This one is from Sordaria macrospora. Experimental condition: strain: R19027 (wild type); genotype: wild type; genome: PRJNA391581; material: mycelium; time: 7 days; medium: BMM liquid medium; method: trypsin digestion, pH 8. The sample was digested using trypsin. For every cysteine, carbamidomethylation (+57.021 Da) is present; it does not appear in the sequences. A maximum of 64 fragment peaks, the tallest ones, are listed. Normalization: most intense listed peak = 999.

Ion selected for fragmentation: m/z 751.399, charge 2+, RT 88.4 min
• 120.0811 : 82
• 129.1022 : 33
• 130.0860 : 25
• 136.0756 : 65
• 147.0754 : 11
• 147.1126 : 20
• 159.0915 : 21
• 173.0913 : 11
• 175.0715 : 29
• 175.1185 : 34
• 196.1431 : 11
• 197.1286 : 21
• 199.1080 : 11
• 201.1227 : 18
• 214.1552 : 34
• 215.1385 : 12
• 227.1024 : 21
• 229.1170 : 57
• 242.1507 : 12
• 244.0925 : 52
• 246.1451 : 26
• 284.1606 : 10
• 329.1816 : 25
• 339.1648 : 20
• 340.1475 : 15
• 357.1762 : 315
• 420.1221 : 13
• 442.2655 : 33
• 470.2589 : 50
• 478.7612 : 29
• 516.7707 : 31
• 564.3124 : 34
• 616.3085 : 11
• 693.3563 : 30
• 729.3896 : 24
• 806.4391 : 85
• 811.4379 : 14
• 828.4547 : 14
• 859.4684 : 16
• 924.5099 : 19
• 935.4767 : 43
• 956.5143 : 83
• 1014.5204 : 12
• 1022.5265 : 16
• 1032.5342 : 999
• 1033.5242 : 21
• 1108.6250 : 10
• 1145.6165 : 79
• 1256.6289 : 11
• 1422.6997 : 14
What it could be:
1. LDQLPELEEFLR [high]
Modified residues: none
Elemental formula: C68H108N16O22
Explained intensity: 78%
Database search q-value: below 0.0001
Order not shown by the fragments: L1-D2, E9-L11
Explained peaks: {"175.12": "y1", "564.31": "y4", "693.36": "y5", "806.44": "y6", "935.48": "y7", "1032.53": "y8", "516.77": "y8 2+", "1145.62": "y9", "229.12": "b2", "357.18": "b3", "470.26": "b4", "1014.52": "y8-H2O", "339.16": "b3-H2O", "340.15": "b3-NH3", "201.12": "a2", "329.18": "a3", "442.27": "a4", "199.11": "int. PE-CO", "214.16": "int. QL-CO", "227.10": "int. PE", "242.15": "int. QL", "244.09": "int. DQ", "120.08": "F immonium"}